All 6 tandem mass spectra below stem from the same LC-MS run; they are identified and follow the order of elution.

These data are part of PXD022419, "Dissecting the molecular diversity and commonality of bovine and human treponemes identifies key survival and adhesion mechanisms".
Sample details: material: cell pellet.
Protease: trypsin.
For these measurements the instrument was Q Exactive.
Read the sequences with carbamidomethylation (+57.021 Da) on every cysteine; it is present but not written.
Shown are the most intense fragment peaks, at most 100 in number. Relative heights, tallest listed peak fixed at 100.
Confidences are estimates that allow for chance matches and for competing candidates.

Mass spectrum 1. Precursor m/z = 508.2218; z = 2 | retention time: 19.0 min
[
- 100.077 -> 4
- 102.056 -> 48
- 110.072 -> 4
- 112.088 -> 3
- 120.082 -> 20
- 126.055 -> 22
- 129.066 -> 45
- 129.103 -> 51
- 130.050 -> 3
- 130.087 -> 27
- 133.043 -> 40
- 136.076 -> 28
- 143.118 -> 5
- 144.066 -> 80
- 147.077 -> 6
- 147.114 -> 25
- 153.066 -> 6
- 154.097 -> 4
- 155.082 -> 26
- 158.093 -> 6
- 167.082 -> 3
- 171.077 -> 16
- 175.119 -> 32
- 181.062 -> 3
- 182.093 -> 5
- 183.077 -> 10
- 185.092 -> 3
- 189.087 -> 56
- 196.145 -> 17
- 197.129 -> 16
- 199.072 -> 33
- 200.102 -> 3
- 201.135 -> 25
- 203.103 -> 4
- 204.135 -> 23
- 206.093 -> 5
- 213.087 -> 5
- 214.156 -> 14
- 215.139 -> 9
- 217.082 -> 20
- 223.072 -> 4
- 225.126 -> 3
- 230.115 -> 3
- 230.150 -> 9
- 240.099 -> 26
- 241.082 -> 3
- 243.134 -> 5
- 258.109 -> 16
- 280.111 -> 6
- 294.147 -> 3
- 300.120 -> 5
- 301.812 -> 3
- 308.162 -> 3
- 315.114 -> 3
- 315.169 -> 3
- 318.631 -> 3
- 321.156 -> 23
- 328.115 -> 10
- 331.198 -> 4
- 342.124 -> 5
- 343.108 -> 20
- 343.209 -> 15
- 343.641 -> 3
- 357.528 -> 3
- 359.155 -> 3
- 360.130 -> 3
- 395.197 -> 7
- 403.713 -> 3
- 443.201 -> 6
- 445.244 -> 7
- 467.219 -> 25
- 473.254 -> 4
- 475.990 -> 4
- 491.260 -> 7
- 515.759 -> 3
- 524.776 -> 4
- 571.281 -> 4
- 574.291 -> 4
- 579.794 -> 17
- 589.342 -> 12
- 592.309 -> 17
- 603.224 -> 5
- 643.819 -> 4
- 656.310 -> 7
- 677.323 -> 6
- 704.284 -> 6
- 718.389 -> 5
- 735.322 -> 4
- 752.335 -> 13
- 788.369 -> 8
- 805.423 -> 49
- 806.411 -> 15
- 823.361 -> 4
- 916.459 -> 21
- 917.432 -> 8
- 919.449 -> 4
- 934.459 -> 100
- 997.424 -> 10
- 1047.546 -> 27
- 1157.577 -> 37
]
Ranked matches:
- QACFNTM[Oxidation]K: probable, 90%
Calculated mass: 1014.4263 Da; Error: +2.7 ppm; Intensity explained: 21%; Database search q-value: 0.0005
Fragment assignments: 120.082 (imm F), 129.103 (y1-H2O+), 130.087 (y1-NH3+), 133.043 (imm C(cam)), 147.114 (y1+), 182.093 (b2-H2O+), 183.077 (b2-NH3+), 200.102 (b2+), 230.150 (y2-CH4SO+), 294.147 (y2+), 331.198 (y3-CH4SO+), 342.124 (b3-H2O+), 343.108 (b3-NH3+), 360.130 (b3+), 395.197 (y3+), 445.244 (y4-CH4SO+), 592.309 (y5-CH4SO+), 603.224 (b5-H2O+), 656.310 (y5+), 704.284 (b6-H2O+), 752.335 (y6-CH4SO+)
Probably co-isolated: DTEQIESERTQGK (3+, m/z 507.58): 204.135 (y2+), 217.082 (b2+), 589.342 (y5+), 718.389 (y6+), 934.459 (y8+), 1047.546 (y9+)

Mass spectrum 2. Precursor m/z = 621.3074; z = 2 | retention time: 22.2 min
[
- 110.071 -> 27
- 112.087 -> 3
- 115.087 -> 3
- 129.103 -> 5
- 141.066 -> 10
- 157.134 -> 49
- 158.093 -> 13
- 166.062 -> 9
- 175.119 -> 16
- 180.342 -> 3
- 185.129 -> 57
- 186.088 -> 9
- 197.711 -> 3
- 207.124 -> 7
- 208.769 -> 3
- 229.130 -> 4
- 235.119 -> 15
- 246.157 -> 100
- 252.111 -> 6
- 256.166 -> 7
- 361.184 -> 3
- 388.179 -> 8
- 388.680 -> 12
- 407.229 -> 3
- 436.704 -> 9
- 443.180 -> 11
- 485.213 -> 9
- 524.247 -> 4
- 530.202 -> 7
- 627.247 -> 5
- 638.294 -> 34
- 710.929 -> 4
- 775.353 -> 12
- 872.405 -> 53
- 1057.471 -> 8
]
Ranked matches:
- ALANPHNYDAR: confident, 99%
Calculated mass: 1240.5949 Da; Error: +4.3 ppm; Intensity explained: 85%; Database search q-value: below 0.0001
Fragment assignments: 110.071 (imm H), 112.087 (imm R-NH3), 157.134 (a2+), 158.093 (y1-NH3+), 175.119 (y1+), 185.129 (b2+), 186.088 (AN internal), 207.124 (PH-CO internal), 229.130 (y2-NH3+), 235.119 (PH internal), 246.157 (y2+), 252.111 (HN internal), 256.166 (b3+), 361.184 (y3+), 388.179 (y6++), 436.704 (y7++), 485.213 (y8-NH3++), 524.247 (y4+), 530.202 (HNYD internal), 638.294 (y5+), 775.353 (y6+), 872.405 (y7+)

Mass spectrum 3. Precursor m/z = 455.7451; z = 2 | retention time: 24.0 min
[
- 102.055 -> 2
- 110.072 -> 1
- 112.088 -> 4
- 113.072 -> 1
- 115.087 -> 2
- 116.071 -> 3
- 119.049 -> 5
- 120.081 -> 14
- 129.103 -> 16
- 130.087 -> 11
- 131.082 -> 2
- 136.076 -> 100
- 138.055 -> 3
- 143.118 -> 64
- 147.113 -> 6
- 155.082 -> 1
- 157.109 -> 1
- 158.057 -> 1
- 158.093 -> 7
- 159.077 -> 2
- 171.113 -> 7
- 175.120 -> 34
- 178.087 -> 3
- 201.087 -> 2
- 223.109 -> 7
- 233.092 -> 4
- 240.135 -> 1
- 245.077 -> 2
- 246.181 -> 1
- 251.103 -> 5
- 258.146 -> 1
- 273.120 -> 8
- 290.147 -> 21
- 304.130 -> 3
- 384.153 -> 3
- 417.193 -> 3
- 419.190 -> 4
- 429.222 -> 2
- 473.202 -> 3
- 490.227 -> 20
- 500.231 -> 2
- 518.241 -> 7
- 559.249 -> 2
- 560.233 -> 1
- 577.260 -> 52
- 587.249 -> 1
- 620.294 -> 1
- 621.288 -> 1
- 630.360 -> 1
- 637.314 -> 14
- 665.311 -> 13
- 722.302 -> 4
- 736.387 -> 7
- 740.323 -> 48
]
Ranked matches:
- RMETFVK: probable, 90%
Calculated mass: 909.4742 Da; Error: +1.6 ppm; Intensity explained: 17%; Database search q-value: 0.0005
Fragment assignments: 102.055 (imm E), 112.088 (imm R-NH3), 120.081 (imm F), 129.103 (y1-H2O+), 130.087 (y1-NH3+), 147.113 (y1+), 246.181 (y2+), 417.193 (b3+), 500.231 (b4-H2O+), 518.241 (b4+), 637.314 (a5+), 665.311 (b5+)

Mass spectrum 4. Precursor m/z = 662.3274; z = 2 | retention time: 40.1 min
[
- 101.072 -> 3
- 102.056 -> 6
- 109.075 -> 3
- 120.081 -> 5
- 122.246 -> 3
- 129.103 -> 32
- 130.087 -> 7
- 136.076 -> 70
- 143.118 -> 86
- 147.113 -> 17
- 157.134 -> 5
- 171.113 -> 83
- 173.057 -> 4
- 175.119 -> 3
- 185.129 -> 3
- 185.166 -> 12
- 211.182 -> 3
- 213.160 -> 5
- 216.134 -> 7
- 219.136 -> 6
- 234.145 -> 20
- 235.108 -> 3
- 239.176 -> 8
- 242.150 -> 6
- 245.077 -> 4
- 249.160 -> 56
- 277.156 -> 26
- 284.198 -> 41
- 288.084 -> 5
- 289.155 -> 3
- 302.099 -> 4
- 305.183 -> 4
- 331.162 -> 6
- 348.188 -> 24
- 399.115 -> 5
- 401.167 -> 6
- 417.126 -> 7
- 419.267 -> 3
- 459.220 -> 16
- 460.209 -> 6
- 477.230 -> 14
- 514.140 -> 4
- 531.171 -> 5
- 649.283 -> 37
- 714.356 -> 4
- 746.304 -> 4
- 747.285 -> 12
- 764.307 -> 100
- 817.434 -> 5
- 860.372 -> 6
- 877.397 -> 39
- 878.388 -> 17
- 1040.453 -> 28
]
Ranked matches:
- AVIYLDGDENSK: confident, 99%
Calculated mass: 1322.6354 Da; Error: +3.7 ppm; Intensity explained: 89%; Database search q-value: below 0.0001
Fragment assignments: 102.056 (imm E), 129.103 (y1-H2O+), 130.087 (y1-NH3+), 136.076 (imm Y), 143.118 (a2+), 147.113 (y1+), 171.113 (b2+), 173.057 (DG internal), 185.166 (VI-CO internal), 213.160 (VI internal), 216.134 (y2-H2O+), 234.145 (y2+), 245.077 (DE internal), 249.160 (IY-CO internal), 277.156 (IY internal), 284.198 (b3+), 288.084 (DGD internal), 302.099 (GDE internal), 331.162 (y3-NH3+), 348.188 (y3+), 401.167 (LDGD internal), 417.126 (DGDE internal), 459.220 (y4-H2O+), 460.209 (y4-NH3+), 477.230 (y4+), 649.283 (y6+), 746.304 (y7-H2O+), 747.285 (y7-NH3+), 764.307 (y7+), 860.372 (y8-NH3+), 877.397 (y8+), 1040.453 (y9+)

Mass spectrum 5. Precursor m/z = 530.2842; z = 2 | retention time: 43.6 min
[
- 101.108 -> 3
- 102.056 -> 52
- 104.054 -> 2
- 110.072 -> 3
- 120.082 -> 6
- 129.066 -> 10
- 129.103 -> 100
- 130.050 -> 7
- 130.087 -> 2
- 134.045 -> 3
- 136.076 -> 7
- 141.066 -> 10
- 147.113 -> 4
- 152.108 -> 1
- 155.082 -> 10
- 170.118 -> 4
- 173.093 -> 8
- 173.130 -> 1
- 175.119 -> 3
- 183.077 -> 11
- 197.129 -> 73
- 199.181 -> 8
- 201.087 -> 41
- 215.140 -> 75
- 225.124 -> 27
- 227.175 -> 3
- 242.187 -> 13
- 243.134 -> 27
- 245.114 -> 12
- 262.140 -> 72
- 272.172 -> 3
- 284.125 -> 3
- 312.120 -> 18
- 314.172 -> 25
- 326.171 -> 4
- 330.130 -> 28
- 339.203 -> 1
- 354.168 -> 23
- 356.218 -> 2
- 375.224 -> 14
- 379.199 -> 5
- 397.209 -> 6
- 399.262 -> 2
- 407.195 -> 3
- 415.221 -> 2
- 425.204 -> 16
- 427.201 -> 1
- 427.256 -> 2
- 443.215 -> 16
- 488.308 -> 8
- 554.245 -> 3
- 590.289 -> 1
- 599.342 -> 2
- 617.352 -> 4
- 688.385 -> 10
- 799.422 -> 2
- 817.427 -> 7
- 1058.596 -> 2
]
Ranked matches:
- ELEAELIKD: confident, 99%
Calculated mass: 1058.5496 Da; Error: +4.0 ppm; Intensity explained: 66%; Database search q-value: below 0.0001
Fragment assignments: 101.108 (imm K), 102.056 (a1+), 134.045 (y1+), 173.093 (EA-CO internal), 183.077 (EA-H2O internal), 199.181 (LI-CO internal), 201.087 (EA internal), 215.140 (a2+), 225.124 (b2-H2O+), 227.175 (LI internal), 242.187 (IK internal), 243.134 (b2+), 245.114 (y2-NH3+), 262.140 (y2+), 312.120 (EAE-H2O internal), 314.172 (LEA internal), 330.130 (EAE internal), 354.168 (b3-H2O+), 356.218 (ELI internal), 375.224 (y3+), 415.221 (a4+), 425.204 (b4-H2O+), 427.256 (AELI internal), 443.215 (b4+), 488.308 (y4+), 554.245 (b5-H2O+), 599.342 (y5-H2O+), 617.352 (y5+), 688.385 (y6+), 799.422 (y7-H2O+), 817.427 (y7+)

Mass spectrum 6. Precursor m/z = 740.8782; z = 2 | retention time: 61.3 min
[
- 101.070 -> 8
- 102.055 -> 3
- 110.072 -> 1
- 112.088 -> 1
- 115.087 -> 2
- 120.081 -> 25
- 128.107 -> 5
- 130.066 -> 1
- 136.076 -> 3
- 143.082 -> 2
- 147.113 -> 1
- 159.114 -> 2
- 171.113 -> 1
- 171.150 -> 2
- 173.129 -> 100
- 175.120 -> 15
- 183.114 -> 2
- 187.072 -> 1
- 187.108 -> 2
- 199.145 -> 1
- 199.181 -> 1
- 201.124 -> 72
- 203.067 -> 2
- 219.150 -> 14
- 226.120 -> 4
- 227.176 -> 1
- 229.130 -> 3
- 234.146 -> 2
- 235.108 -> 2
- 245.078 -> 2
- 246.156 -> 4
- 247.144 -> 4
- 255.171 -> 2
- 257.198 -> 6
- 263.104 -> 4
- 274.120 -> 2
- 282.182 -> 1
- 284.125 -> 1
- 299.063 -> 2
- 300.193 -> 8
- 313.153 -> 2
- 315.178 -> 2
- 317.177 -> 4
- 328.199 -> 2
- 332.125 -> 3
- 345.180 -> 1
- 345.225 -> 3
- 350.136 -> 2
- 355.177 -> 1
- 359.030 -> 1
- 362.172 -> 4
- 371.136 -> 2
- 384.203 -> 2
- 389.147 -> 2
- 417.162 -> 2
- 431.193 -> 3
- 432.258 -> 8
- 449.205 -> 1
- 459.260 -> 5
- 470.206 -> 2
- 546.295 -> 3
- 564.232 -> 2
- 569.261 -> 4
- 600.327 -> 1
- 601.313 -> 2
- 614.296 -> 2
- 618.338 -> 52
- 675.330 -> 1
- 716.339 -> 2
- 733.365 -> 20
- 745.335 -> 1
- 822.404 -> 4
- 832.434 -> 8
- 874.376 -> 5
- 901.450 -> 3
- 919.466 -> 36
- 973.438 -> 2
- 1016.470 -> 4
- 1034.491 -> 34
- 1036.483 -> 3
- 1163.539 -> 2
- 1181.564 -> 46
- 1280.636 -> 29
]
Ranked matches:
- TVVFDSVDWSVAR: confident, 99%
Calculated mass: 1479.7358 Da; Error: +4.1 ppm; Intensity explained: 84%; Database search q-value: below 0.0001
Fragment assignments: 112.088 (imm R-NH3), 120.081 (imm F), 159.114 (SV-CO internal), 171.113 (VA internal), 171.150 (VV-CO internal), 173.129 (a2+), 175.120 (y1+), 183.114 (b2-H2O+), 187.108 (SV internal), 199.145 (VV internal), 201.124 (b2+), 203.067 (DS internal), 219.150 (VF-CO internal), 229.130 (y2-NH3+), 235.108 (FD-CO internal), 246.156 (y2+), 247.144 (VF internal), 263.104 (FD internal), 274.120 (WS internal), 282.182 (b3-H2O+), 300.193 (b3+), 328.199 (y3-NH3+), 332.125 (FDS-H2O internal), 345.225 (y3+), 350.136 (FDS internal), 362.172 (VFD internal), 371.136 (DWS-H2O internal), 389.147 (DWS internal), 417.162 (DSVD internal), 432.258 (y4+), 449.205 (VFDS internal), 600.327 (y5-H2O+), 601.313 (y5-NH3+), 618.338 (y5+), 716.339 (y6-NH3+), 733.365 (y6+), 832.434 (y7+), 901.450 (y8-H2O+), 919.466 (y8+), 1034.491 (y9+), 1181.564 (y10+), 1280.636 (y11+)